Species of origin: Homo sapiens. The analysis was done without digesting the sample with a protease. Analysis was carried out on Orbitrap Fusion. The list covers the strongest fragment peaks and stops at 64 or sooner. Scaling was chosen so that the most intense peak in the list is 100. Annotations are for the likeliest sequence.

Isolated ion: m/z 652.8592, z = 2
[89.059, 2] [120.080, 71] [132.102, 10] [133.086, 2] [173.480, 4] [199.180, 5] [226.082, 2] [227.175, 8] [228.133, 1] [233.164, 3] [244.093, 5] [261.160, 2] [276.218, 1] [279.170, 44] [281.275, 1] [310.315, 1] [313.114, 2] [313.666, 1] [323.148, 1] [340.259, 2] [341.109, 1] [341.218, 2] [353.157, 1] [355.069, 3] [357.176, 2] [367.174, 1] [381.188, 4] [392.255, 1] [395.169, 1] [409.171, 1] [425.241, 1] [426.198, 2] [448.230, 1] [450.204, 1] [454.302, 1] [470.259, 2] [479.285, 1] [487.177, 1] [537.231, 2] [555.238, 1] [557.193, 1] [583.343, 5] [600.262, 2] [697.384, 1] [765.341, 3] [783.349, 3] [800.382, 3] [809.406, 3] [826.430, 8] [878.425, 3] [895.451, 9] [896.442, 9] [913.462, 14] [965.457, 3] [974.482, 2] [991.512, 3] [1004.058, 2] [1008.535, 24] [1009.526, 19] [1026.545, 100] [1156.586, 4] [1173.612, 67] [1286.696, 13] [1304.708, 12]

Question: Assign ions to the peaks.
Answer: y1 +L (132.102), y2 +F (279.170), y3 +L (392.255), y4 +S (479.285), y8 (965.457), b2 +LL (227.175), b3 +L (340.259), b4 +N (454.302), b5 +E (583.343), b6 +N (697.384), b7 +E (826.430), b8 +S (913.462), b9 +L (1026.545), b10 +F (1173.612), y2-H2O (261.160), b7-NH3 (809.406), b8-H2O (895.451), b8-NH3 (896.442), b9-H2O (1008.535), b9-NH3 (1009.526), b10-NH3 (1156.586), a2 (199.180), precursor (1304.708), internal NE-H2O (226.082), internal LN (228.133), internal NE (244.093), internal LLN (341.218), internal LNE (357.176), internal LLNE (470.259), internal NENE (487.177), immonium F (120.080)

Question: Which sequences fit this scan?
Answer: LLLNENESLFL (confidence 99%)

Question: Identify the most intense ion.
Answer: m/z 1026.545 is b9: the first 9 residues (LLLNENESL), charge 1+.

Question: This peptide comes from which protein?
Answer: Ribosomal L1 domain-containing protein 1 (RSL1D1, O76021), residues 56 to 66.

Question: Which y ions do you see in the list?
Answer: y1, y2, y3, y4 and y8.

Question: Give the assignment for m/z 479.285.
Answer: For m/z 479.285, the assignment is y4: the last 4 residues (SLFL), charge 1+.